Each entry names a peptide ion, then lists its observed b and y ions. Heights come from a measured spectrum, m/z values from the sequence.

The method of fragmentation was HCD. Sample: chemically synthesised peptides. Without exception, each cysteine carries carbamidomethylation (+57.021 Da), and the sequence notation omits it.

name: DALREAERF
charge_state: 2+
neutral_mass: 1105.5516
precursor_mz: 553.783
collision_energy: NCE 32
No.	mz	abundance	Ion
1	166.086	9	y1
2	187.071	8	b2
3	300.155	3	b3
4	322.187	12	y2
5	451.230	3	y3
6	456.257	5	b4
7	460.751	3	y7++
8	471.244	19	b8++
9	496.270	100	y8++
10	522.267	10	y4
11	585.299	5	b5
12	651.310	16	y5
13	656.336	5	b6
14	785.379	20	b7
$$$$

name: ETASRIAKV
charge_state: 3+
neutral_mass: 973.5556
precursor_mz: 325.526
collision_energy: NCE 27
No.	mz	abundance	Ion
1	118.086	17	y1
2	246.181	10	y2
3	293.705	8	y5++
4	317.218	5	y3
5	337.221	72	y6++
6	372.740	100	y7++
7	423.264	16	y8++
8	429.246	9	b8++
9	430.302	2	y4
10	673.436	7	y6
11	744.473	2	y7
$$$$

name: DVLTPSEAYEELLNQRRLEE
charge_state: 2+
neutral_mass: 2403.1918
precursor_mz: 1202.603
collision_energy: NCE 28
No.	mz	abundance	Ion
1	215.103	8	b2
2	328.187	9	b3
3	429.234	8	b4
4	546.288	4	y4
5	650.354	5	y10++
6	796.407	3	y12++
7	813.399	3	b8
8	831.926	23	y13++
9	896.447	3	y14++
10	988.490	10	y16++
11	1008.013	5	b17++
12	1039.013	4	y17++
13	1095.556	8	y18++
14	1129.077	18	b19++
15	1145.090	100	y19++
16	1299.702	4	y10
$$$$

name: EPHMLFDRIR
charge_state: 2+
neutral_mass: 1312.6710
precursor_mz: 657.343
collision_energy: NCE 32
No.	mz	abundance	Ion
1	175.119	24	y1
2	227.103	2	b2
3	288.203	7	y2
4	364.162	8	b3
5	444.304	27	y3
6	475.766	4	y7++
7	495.202	2	b4
8	544.295	56	y8++
9	592.821	100	y9++
10	608.286	2	b5
11	706.399	2	y5
12	819.484	5	y6
13	870.381	4	b7
14	950.524	6	y7
15	1026.483	2	b8
16	1087.583	3	y8
17	1139.567	2	b9
$$$$

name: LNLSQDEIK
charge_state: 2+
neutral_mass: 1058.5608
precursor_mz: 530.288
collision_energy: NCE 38
No.	mz	abundance	Ion
1	147.113	86	y1
2	228.134	100	b2
3	260.197	26	y2
4	360.182	9	y6++
5	389.239	11	y3
6	504.266	19	y4
7	632.325	13	y5
8	719.357	55	y6
9	832.441	43	y7
10	946.484	24	y8
$$$$

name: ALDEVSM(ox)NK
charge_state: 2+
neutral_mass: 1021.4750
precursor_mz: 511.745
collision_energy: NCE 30
No.	mz	abundance	Ion
1	147.113	21	y1
2	185.128	44	b2
3	261.156	8	y2
4	300.155	22	b3
5	408.191	7	y3
6	429.198	12	b4
7	476.226	8	y8++
8	495.223	42	y4
9	594.292	36	y5
10	723.334	26	y6
11	838.361	100	y7
$$$$

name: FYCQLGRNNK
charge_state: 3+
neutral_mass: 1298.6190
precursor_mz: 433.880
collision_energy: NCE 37
No.	mz	abundance	Ion
1	147.113	21	y1
2	261.156	9	y2
3	294.664	4	y5++
4	311.139	9	b2
5	351.206	5	y6++
6	375.199	9	y3
7	471.170	3	b3
8	495.251	33	y8++
9	531.300	7	y4
10	576.783	6	y9++
11	588.321	95	y5
12	701.405	100	y6
13	829.464	49	y7
14	989.495	14	y8
$$$$